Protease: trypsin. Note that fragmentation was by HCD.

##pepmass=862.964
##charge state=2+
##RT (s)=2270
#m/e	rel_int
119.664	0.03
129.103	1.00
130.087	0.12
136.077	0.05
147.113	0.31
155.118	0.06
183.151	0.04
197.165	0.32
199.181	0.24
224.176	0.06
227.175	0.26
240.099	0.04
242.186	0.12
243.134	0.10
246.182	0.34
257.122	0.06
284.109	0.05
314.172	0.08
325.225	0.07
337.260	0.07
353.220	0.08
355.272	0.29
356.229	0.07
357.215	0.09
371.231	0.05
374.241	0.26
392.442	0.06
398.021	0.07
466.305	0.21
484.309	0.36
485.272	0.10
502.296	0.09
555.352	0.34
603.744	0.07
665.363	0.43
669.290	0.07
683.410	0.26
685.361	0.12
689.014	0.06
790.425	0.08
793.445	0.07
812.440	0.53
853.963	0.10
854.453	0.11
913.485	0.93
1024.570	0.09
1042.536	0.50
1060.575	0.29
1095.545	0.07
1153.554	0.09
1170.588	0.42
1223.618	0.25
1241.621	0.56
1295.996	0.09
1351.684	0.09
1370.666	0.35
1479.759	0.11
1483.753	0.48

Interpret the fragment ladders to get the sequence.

For the precursor at m/z 862.964 in charge state 2+, the neutral mass is 1723.913 Da.

y series, C-terminal residue first, counted from water plus a proton (19.018):
y1 147.113: +128.095 = K
y2 246.182: +99.069 = V
y3 374.241: +128.059 = Q
y4 502.296: +128.055 = Q
y5 665.363: +163.067 = Y
y? 1042.536: +377.173 = an unread stretch
y? 1170.588: +128.052 = Q
y? 1241.621: +71.033 = A
y? 1370.666: +129.045 = E
y? 1483.753: +113.087 = L/I
Interval from the last y ion to the full peptide (MH+): 241.17 = maybe K + L/I; order not shown

Series: b; read from: N-terminus; start: a proton (1.007):
b2 242.186: +241.179 = maybe K + L/I; order not shown
b3 355.272: +113.086 = L/I
b4 484.309: +129.037 = E
b5 555.352: +71.043 = A
b6 683.410: +128.058 = Q
b7 812.440: +129.030 = E
b8 913.485: +101.045 = T
b10 1223.618: +310.133 = maybe F + Y; order not shown
b11 1351.684: +128.066 = Q
b12 1479.759: +128.075 = Q
Last b -> MH+ - H2O (whole peptide): 227.15 = maybe A + R, or K + V; order not shown

From b 913.485, y 665.363 and the neutral mass: 147.08 = F

Putting the steps together: [241.179 Da]LEAQETFYQQVK. This is not a full sequence. Leu and Ile weigh the same, so both are written L.

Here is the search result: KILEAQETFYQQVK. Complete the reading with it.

The gap of 241.179 is KI, calculated 241.179.
The peptide's calculated mass is 1723.914 Da.

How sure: 0.99
Assignments: y1-18 129.103, y1-17 130.087, imm(Y) 136.077, y1 147.113, internal IL-28 199.181, b2-18 224.176, internal IL 227.175, b2 242.186, internal LE 243.134, y2 246.182, internal LEA 314.172, b3-18 337.260, b3 355.272, y3-18 356.229, y3-17 357.215, y3 374.241, b4-18 466.305, b4 484.309, y4-17 485.272, y4 502.296, b5 555.352, y5 665.363, b6 683.410, b7 812.440, precursor-18^2 853.963, precursor-17^2 854.453, b8 913.485, y8 1042.536, b9 1060.575, y9-17 1153.554, y9 1170.588, b10 1223.618, y10 1241.621, b11 1351.684, y11 1370.666, b12 1479.759, y12 1483.753